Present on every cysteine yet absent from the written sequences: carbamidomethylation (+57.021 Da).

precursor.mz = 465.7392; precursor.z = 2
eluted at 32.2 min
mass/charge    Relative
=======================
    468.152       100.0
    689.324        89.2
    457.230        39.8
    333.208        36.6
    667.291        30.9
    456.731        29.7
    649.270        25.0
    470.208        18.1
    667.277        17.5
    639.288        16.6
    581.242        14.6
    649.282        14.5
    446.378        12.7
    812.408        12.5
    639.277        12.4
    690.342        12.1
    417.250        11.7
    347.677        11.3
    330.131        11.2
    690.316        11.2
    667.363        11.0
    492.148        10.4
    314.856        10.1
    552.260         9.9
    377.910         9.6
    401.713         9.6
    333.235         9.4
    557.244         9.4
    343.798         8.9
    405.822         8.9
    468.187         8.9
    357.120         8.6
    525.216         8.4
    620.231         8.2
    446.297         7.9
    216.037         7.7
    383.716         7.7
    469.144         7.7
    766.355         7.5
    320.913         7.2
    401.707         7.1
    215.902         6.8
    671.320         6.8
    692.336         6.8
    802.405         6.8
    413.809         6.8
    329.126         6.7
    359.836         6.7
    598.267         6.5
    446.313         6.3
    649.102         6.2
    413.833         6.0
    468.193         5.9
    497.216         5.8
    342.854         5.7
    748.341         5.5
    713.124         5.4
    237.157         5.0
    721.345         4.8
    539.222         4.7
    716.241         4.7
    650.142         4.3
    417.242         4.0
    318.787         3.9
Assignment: QLY[+79.9663]LSVK
How sure: 98%
Alternative assignments: none found
Monoisotopic mass: 929.4623 Da
Precursor mass error: +1.6 ppm
Matched intensity: 47%
Source protein: Histone-lysine N-methyltransferase EHMT2 (EHMT2, Q96KQ7)
Observed mass: 929.464 Da
Stretches of unproven order: S5-K7
Interpreted peaks: {"LY[+79.9663]-28 internal": 329.126, "y3": 333.208, "LY[+79.9663] internal": 357.120, "y6^2+": 401.707, "y4": 446.297, "p-18^2+": 456.731, "p-17^2+": 457.230, "b3-17": 468.152, "b4-17": 581.242, "b4": 598.267, "b5-18": 667.291, "y5-18": 671.320, "y5": 689.324, "b6-18": 766.355, "y6": 802.405}

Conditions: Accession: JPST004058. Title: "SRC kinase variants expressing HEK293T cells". This sample is of Homo sapiens origin. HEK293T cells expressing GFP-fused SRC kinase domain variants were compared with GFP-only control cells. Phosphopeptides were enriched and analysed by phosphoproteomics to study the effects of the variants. The sample: strain: HEK293T; material: cell lysate; extract: TiO2 phosphopeptide enrichment. Enzymatic digestion was performed using trypsin.